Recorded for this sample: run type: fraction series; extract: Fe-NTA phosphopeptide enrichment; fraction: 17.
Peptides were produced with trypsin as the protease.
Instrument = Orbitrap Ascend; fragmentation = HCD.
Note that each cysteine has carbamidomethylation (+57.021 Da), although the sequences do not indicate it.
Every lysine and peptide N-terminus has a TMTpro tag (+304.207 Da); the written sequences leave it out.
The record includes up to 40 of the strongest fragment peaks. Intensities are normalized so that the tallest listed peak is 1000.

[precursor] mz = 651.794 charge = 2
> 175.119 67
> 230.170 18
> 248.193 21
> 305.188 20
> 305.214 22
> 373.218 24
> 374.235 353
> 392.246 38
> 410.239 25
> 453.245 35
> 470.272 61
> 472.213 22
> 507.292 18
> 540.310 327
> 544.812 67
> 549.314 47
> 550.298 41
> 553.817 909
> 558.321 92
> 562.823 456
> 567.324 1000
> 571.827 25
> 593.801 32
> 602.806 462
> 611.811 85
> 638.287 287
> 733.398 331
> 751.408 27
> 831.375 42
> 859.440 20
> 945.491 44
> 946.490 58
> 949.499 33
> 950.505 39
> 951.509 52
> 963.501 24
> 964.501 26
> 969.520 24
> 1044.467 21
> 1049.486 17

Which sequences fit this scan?
- S[Phospho]PS[Phospho]PPPTR, 0.99

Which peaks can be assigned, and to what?
y(1) = 175.119 | y(3) = 373.218 | y(4) = 470.272 | y(5) = 567.324 | y(7) = 831.375 | b(1) = 472.213 | y(4)-NH3 = 453.245 | y(5)-H2O = 549.314 | y(5)-NH3 = 550.298 | y(7)-H3PO4 = 733.398 | b(3)-H3PO4 = 638.287 | precursor-H3PO4 2+ = 602.806 | cleaved tag = 305.214

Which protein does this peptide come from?
Serine/arginine repetitive matrix protein 1 (SRRM1, Q8IYB3), residues 549 to 556.

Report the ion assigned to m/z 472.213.
The peak at m/z 472.213 is assigned to b(1), which represents the first residue (S), charge 1+.

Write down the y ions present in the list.
y1, y3, y4, y5 and y7.